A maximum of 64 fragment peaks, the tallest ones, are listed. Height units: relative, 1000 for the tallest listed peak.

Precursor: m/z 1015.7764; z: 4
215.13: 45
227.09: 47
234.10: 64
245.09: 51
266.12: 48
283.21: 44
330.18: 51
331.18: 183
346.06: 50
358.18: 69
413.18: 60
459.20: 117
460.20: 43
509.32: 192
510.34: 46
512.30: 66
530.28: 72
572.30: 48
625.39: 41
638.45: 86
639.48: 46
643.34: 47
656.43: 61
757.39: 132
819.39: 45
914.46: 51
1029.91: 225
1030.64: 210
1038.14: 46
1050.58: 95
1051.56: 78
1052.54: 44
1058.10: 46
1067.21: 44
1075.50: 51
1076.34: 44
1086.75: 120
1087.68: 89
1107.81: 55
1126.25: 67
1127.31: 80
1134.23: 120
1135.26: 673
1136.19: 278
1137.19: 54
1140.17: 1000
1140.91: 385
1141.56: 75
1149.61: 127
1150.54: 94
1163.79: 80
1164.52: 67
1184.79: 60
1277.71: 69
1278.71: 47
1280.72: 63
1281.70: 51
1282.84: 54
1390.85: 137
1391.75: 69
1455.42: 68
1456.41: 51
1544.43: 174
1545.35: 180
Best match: LTDELAPPK(+8)PPLPEGEVPPPR(+10)PPPPEEK(+8)DEEFPEQK(+8)
Certainty: very strong
Monoisotopic mass: 4059.0818 Da | Intensity explained: 58% | Residues whose order the peaks leave open: L1-T2, P7-K9, P10-L12, P13-V17, P20-D29, P33-E34, Q35-K36
Annotated peaks: 1140.17 y30^3; 1135.26 y19^2; 1029.91 y27^3; 509.32 y4; 1544.43 y27^2; 1390.85 y24^2; 757.39 y19^3; 1149.61 b11-H2O; 1134.23 y30-H2O^3; 1086.75 y18^2; 459.20 b4; 1150.54 b11-H2O+i; 638.45 y5-H2O; 1163.79 y31^3; 1280.72 b12; 656.43 y5; 1282.84 y34^3; 1281.70 b12+i; 914.46 y7; 330.18 b3; 266.12 y2-NH3; 572.30 b5; 643.34 b6; 1038.14 y17^2; 639.48 y5-H2O+i; 510.34 y4+i; 215.13 b2; 819.39 b8-H2O; 283.21 y2; 460.20 b4+i; 625.39 b6-H2O

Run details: The material is from Homo sapiens. Spectra were acquired on Orbitrap Fusion. Fragment tolerance: 0.5 m/z.